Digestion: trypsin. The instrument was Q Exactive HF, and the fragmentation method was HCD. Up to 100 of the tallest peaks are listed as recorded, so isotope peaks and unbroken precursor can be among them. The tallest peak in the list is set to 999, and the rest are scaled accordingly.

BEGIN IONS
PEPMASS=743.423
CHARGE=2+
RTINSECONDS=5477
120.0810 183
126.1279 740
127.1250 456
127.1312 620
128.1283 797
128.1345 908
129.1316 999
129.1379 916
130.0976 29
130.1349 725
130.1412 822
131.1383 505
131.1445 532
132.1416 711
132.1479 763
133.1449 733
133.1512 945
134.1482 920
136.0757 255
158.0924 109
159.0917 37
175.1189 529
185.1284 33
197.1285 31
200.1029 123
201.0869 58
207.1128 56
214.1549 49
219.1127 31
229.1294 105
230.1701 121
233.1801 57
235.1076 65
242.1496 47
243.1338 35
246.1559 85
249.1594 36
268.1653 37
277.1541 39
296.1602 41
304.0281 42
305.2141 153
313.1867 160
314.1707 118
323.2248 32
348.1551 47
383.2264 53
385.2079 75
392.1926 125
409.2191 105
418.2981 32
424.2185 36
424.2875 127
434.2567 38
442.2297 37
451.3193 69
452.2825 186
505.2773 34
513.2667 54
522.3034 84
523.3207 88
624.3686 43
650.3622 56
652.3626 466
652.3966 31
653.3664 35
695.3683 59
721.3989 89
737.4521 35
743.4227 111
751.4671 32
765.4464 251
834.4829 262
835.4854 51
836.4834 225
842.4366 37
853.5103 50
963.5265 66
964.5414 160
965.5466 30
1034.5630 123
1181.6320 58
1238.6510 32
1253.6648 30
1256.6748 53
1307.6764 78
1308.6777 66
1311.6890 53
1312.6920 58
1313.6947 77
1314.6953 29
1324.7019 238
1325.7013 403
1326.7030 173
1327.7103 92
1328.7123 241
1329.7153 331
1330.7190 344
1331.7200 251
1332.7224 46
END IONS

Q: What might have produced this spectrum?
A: [TMTpro]-FAELAQIYAR (0.99)

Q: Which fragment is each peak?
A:
y1	175.12
y2	246.16
y3	409.22
y4	522.30
y5	650.36
y6	721.40
y7	834.48
y8	963.53
y9	1034.56
b1	452.28
b2	523.32
b3	652.36
b4	765.45
b5	836.48
b6	964.54
y1-NH3	158.09
y2-NH3	229.13
y3-NH3	392.19
y4-NH3	505.28
a1	424.29
a3	624.37
a4	737.45
prec^2	743.42
int(LA)	185.13
int(AQ)	200.10
int(AE)	201.09
int(YA-CO)	207.11
int(QI-CO)	214.15
int(YA)	235.11
int(QI)	242.15
int(EL)	243.13
int(IY-CO)	249.16
int(IY)	277.15
int(AEL-H2O)	296.16
int(LAQ)	313.19
int(AEL)	314.17
int(AELA)	385.21
int(ELAQ)	442.23
imm. F	120.08
imm. Y	136.08
intact tag	305.21
reporter	126.13
reporter	127.13
reporter	127.13
reporter	128.13
reporter	128.13
reporter	129.13
reporter	129.14
reporter	130.13
reporter	130.14
reporter	131.14
reporter	131.14
reporter	132.14
reporter	132.15
reporter	133.14
reporter	133.15
reporter	134.15
b3 13C	653.37
y7 13C	835.49
b6 13C	965.55

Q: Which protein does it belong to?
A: Omega-amidase NIT2 (Nit2, Q497B0), residues 158 to 167.

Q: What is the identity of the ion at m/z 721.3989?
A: The ion y6 accounts for m/z 721.3989: the last 6 residues (AQIYAR), charge 1+.